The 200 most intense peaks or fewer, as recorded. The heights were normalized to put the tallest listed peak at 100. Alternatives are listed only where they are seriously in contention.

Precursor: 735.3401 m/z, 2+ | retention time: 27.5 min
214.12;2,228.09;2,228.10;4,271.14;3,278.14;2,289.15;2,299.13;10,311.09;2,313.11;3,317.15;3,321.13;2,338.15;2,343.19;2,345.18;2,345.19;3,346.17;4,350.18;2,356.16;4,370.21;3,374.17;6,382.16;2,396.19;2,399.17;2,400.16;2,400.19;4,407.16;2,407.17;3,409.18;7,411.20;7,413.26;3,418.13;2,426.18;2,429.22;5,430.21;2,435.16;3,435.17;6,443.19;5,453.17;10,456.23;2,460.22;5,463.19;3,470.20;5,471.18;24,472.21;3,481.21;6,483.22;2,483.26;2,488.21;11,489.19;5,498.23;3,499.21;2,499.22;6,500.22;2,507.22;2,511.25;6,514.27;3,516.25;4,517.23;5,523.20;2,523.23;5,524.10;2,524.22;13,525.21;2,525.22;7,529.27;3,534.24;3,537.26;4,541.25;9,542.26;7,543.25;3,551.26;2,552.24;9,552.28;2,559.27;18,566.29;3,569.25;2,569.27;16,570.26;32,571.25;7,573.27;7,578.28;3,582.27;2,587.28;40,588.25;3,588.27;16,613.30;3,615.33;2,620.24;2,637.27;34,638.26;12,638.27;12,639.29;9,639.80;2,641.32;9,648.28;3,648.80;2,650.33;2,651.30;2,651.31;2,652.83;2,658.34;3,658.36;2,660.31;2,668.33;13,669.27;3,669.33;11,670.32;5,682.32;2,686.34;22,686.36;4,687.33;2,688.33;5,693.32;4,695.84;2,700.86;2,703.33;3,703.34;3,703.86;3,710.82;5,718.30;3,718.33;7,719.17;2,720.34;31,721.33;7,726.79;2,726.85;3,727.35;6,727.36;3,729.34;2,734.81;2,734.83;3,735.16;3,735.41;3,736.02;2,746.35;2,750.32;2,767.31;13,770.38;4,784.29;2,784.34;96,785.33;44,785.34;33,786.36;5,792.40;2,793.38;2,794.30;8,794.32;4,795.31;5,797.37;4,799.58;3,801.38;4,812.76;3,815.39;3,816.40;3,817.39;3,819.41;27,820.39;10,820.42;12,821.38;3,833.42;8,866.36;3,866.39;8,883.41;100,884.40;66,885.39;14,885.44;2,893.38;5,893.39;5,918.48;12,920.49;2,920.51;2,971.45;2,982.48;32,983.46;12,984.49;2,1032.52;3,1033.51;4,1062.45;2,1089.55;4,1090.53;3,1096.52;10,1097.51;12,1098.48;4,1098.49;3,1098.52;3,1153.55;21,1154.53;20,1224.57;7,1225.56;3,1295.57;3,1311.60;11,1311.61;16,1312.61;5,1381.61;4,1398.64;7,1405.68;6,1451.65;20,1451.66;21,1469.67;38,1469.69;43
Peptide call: ASSAGNVVFNNSM[Oxidation]R
Probability: 0.99
Mods: oxidation on M13
Mass error: -4.9 ppm
Share of listed intensity explained: 50%
Measured neutral mass: 1468.666 Da
Order taken from the database: S12-M13
Annotated peaks: 409.18: y(3), 523.23: y(4), 637.27: y(5), 784.34: y(6), 883.41: y(7), 982.48: y(8), 1096.52: y(9), 1153.55: y(10), 1224.57: y(11), 1311.61: y(12), 1398.64: y(13), 317.15: b(4), 374.17: b(5), 488.21: b(6), 587.28: b(7), 686.34: b(8), 833.42: b(9), 1295.57: b(13), 345.19: y(3)-CH4SO, 573.27: y(5)-CH4SO, 620.24: y(5)-NH3, 720.34: y(6)-CH4SO, 767.31: y(6)-NH3, 819.41: y(7)-CH4SO, 866.39: y(7)-NH3, 918.48: y(8)-CH4SO, 1032.52: y(9)-CH4SO, 1381.61: y(13)-NH3, 228.10: b(3)-H2O, 299.13: b(4)-H2O, 356.16: b(5)-H2O, 470.20: b(6)-H2O, 471.18: b(6)-NH3, 569.27: b(7)-H2O, 570.26: b(7)-NH3, 668.33: b(8)-H2O, 815.39: b(9)-H2O, 816.40: b(9)-NH3, 289.15: a(4), 346.17: a(5), 703.34: prec-CH4SO²⁺, 1469.67: prec, 214.12: NV internal, 370.21: GNVV internal, 463.19: FNNS internal, 638.27: y(5)+i, 669.33: b(8)-H2O+i, 785.34: y(6)+i, 820.42: y(7)-CH4SO+i, 1312.61: y(12)+i

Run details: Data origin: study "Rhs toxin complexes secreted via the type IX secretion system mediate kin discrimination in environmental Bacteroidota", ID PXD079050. The sample comes from Chryseobacterium nematophagum. Digestion was done with trypsin. The data come from timsTOF HT.